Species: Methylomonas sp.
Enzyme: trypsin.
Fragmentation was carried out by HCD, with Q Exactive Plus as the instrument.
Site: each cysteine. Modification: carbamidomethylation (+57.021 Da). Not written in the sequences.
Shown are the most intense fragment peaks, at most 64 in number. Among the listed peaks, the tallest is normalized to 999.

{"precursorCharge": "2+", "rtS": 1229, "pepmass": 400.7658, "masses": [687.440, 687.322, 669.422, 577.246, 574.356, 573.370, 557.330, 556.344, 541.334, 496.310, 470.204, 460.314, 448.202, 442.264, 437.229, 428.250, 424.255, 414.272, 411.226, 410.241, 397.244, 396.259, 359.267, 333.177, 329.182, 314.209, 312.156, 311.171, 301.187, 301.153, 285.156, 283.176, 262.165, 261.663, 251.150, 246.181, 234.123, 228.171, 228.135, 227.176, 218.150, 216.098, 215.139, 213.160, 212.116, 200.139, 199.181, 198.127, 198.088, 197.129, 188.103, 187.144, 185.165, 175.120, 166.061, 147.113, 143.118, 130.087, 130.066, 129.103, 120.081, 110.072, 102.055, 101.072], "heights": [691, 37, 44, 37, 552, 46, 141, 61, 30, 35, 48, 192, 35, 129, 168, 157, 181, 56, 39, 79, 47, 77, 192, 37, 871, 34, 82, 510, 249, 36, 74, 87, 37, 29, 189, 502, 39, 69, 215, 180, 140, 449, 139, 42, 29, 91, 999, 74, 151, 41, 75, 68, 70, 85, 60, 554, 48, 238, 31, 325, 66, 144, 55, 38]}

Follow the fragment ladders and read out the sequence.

Taking the precursor at m/z 400.7658 with its charge of 2+, we get a neutral mass of 799.517 Da.

The y-ion series, read from the C-terminus, with a start of 19.018 (water plus a proton):
y1 147.113: +128.095 = K
y2 246.181: +99.068 = V
y3 359.267: +113.086 = L/I
y4 460.314: +101.047 = T
y5 574.356: +114.042 = N
y6 687.440: +113.084 = L/I
From the last y ion to the intact peptide (MH+): 113.08 = L/I

b ions, from the N-terminus, starting at a proton (1.007):
b2 227.176: +226.169 = maybe L/I + L/I
b4 442.264: +215.088 = a gap, perhaps N + T, or Q + S
Final b -> MH+ less water: 340.25 = unidentified residues

For the matched peptide, ILNTLVK, the calculated mass is 799.517 Da. These steps cannot tell L from I.

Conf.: confident
Fragment annotation:
147.11: y1
246.18: y2
359.27: y3
460.31: y4
574.36: y5
687.44: y6
227.18: b2
442.26: b4
129.10: y1-H2O
130.09: y1-NH3
228.17: y2-H2O
556.34: y5-H2O
557.33: y5-NH3
424.26: b4-H2O
199.18: a2
414.27: a4
185.17: int LV-CO
187.14: int TL-CO
188.10: int NT-CO
197.13: int TL-H2O
198.09: int NT-H2O
200.14: int LN-CO
213.16: int LV
215.14: int TL
216.10: int NT
228.14: int LN
311.17: int LNT-H2O
314.21: int TLV
329.18: int LNT
428.25: int NTLV